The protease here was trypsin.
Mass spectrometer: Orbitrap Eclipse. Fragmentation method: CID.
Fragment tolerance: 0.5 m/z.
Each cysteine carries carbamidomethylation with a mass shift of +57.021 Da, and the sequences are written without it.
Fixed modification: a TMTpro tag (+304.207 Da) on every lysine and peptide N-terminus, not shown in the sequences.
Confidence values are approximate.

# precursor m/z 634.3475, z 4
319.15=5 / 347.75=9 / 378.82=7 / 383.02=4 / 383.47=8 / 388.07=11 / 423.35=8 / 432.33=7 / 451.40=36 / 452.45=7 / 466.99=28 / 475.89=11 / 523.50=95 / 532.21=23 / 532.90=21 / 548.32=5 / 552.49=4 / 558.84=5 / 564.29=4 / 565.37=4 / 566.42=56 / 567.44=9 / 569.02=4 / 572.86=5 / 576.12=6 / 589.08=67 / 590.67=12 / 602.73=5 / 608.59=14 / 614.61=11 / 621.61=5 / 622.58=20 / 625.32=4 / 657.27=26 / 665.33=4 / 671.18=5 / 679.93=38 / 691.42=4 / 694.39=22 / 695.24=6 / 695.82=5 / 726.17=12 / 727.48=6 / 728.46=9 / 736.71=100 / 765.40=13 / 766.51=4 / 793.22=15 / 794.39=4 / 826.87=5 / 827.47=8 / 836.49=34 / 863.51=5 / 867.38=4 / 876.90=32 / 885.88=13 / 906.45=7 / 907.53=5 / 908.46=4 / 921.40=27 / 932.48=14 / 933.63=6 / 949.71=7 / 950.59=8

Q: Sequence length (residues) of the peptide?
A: Residues: 18.

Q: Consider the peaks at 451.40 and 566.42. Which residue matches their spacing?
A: Spacing 115.02 -> aspartate (D), residue mass 115.03.

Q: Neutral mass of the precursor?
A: It is 2533.361 Da, since (m/z − 1.00728) × 4 gives that value.

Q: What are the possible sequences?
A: WVTTASLLDYDTVAGADK - 0.99

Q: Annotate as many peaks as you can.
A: 347.75: y4(2+); 451.40: y1; 452.45: y1 isotope; 566.42: y2; 567.44: y2 isotope; 589.08: b8(2+); 622.58: y9(2+); 679.93: y10(2+); 691.42: b3; 694.39: y4; 695.24: y4 isotope; 736.71: y11(2+); 765.40: y5; 766.51: y5 isotope; 793.22: y12(2+); 885.88: b13(2+); 921.40: b14(2+); 932.48: b6-18; 933.63: b6-18 isotope; 949.71: b15(2+); 950.59: b6

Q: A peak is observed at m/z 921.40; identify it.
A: m/z 921.40 represents b14(2+), namely the first 14 residues (WVTTASLLDYDTVA), charge 2+.